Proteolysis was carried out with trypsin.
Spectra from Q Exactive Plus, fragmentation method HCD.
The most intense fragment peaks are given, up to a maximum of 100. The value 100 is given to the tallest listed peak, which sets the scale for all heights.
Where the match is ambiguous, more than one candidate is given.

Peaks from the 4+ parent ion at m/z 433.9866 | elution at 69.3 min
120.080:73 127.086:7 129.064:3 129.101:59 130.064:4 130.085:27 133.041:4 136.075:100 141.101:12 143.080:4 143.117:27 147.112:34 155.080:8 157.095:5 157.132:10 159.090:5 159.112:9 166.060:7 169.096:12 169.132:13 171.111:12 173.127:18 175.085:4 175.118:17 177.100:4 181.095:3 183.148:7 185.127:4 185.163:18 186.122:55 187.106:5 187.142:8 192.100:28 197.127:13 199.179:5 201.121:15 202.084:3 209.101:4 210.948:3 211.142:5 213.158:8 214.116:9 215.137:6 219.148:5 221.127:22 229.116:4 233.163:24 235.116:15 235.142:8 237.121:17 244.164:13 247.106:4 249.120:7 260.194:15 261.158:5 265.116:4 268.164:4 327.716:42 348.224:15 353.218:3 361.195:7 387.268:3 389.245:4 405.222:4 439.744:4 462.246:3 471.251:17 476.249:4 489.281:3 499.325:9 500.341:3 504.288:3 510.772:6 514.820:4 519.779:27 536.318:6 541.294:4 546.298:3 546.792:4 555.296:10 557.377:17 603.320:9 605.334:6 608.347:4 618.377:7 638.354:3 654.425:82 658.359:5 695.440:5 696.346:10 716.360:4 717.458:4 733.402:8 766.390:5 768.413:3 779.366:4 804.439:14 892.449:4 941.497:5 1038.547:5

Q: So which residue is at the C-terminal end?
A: K (lysine).

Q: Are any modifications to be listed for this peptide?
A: Yes, as follows: deamidation on N10.

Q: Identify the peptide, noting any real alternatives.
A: YTFIVAPHAN[+0.9840]KTEIK (confident)

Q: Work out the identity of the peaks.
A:
147.11,y1+
260.19,y2+
618.38,y5+
733.40,y6+
804.44,y7+
941.50,y8+
471.25,y8++
1038.55,y9+
519.78,y9++
555.30,y10++
265.12,b2+
129.10,y1-H2O+
130.09,y1-NH3+
462.25,y8-H2O++
510.77,y9-H2O++
247.11,b2-H2O+
237.12,a2+
268.16,int VAP
405.22,int VAPH
120.08,imm. F
136.08,imm. Y

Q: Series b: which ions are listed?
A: b2.

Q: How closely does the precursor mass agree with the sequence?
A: Expected m/z 433.9872; deviation -1.3 ppm.